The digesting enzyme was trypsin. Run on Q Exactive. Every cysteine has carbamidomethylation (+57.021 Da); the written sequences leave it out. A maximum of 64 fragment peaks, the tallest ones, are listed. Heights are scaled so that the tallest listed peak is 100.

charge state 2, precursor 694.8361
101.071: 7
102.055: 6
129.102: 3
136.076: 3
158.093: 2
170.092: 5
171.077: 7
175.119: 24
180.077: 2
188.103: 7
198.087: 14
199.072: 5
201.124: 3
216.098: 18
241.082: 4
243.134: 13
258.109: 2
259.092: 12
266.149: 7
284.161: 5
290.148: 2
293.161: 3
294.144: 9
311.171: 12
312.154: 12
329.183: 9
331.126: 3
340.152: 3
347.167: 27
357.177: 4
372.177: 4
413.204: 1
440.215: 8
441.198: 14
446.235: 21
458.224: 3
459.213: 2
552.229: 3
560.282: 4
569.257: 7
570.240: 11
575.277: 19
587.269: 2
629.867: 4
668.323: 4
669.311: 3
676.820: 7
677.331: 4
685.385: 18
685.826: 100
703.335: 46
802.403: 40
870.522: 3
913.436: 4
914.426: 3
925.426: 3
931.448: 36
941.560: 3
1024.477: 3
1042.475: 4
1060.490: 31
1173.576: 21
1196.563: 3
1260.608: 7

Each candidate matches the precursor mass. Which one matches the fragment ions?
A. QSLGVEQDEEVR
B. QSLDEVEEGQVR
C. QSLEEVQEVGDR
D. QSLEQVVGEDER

Best fit: C
Matched b and y ions stand at 6 for A, 6 for B, 15 for C and 8 for D.

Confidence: almost certain, 99%
Ion assignments: 685.83 prec-H2O++, 703.34 y6, 802.40 y7, 931.45 y8, 1060.49 y9, 347.17 y3, 175.12 y1, 1173.58 y10, 446.24 y4, 575.28 y5, 216.10 b2, 198.09 b2-H2O, 441.20 b4-NH3, 243.13 int. LE, 312.15 b3-NH3, 311.17 b3-H2O, 259.09 int. EE, 570.24 b5-NH3, 329.18 b3, 440.22 b4-H2O, 188.10 a2, 569.26 b5-H2O, 101.07 a1, 1260.61 y11, 102.06 immonium E, 199.07 b2-NH3, 668.32 b6-H2O, 1042.48 y9-H2O, 241.08 int. EE-H2O, 372.18 int. LEE, 913.44 y8-H2O, 357.18 int. EVQ, 201.12 int. SL, 925.43 b8-H2O, 914.43 y8-NH3, 669.31 b6-NH3, 458.22 b4, 290.15 y2, 587.27 b5, 258.11 int. QE, 158.09 y1-NH3